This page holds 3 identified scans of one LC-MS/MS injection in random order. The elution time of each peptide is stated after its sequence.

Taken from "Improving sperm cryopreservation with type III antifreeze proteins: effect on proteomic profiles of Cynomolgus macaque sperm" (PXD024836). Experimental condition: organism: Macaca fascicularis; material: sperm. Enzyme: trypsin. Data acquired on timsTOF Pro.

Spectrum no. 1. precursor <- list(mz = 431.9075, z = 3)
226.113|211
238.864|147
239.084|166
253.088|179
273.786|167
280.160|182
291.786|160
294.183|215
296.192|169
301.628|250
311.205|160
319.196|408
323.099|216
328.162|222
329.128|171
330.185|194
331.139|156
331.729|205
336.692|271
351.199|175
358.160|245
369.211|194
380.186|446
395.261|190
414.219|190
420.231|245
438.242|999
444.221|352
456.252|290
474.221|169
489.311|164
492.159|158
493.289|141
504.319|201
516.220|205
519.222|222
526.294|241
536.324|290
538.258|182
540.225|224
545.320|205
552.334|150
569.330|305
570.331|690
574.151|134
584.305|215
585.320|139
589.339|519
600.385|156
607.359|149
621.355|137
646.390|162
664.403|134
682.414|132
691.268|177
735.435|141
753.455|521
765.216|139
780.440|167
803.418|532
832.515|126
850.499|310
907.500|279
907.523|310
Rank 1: LC(+57.02)LGPALIHTAK
Assignment confidence: 0.90
Lower-ranked matches: none close
Marked peaks:
226.113 → int(GPA)
319.196 → y3
331.139 → int(C(+57.02)LG)
395.261 → int(PALI)
438.242 → y4-H2O
444.221 → b4
456.252 → y4
569.330 → y5
664.403 → y6-H2O
682.414 → y6
735.435 → y7-H2O
753.455 → y7
850.499 → y8
907.523 → y9
RT: 32.2 min

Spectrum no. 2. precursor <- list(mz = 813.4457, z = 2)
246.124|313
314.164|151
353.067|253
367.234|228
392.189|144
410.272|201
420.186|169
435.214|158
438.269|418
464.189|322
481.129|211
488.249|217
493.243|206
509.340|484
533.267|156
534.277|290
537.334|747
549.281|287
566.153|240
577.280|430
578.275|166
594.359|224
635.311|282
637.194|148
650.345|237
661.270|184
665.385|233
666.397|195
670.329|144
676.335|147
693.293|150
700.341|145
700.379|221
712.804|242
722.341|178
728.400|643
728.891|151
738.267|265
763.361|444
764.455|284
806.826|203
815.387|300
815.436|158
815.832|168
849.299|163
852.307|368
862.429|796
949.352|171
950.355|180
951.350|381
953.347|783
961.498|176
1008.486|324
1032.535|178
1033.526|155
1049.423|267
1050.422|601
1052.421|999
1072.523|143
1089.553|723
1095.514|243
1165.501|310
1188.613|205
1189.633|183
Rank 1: AVGPLVGAVVQGTNSTR
Assignment confidence: 0.99
Lower-ranked matches: none close
Marked peaks:
410.272 → a5
438.269 → b5
509.340 → a6
537.334 → b6
578.275 → y5
594.359 → b7
635.311 → y6
665.385 → b8
728.400 → y15 2+
763.361 → y7
764.455 → b9
862.429 → y8
961.498 → y9
1032.535 → y10
1072.523 → y11-NH3
1089.553 → y11
1188.613 → y12
RT: 43.6 min

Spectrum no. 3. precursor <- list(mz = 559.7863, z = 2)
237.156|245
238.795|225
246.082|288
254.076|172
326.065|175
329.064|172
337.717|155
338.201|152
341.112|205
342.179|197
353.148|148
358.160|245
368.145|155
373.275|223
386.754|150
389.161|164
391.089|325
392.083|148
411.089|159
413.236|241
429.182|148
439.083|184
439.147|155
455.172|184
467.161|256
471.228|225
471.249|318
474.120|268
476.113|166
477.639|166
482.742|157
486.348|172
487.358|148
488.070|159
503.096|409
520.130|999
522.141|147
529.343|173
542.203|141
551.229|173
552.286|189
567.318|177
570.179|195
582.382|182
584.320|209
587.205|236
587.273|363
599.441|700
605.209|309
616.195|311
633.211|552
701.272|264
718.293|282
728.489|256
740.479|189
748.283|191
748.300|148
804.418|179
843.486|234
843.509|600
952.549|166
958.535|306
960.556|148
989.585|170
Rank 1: C(+57.02)DDELILIK
Assignment confidence: 0.99
Lower-ranked matches: none close
Marked peaks:
358.160 → int(DEL)
373.275 → y3
391.089 → b3
520.130 → b4
599.441 → y5
633.211 → b5
728.489 → y6
843.509 → y7
958.535 → y8
RT: 47.2 min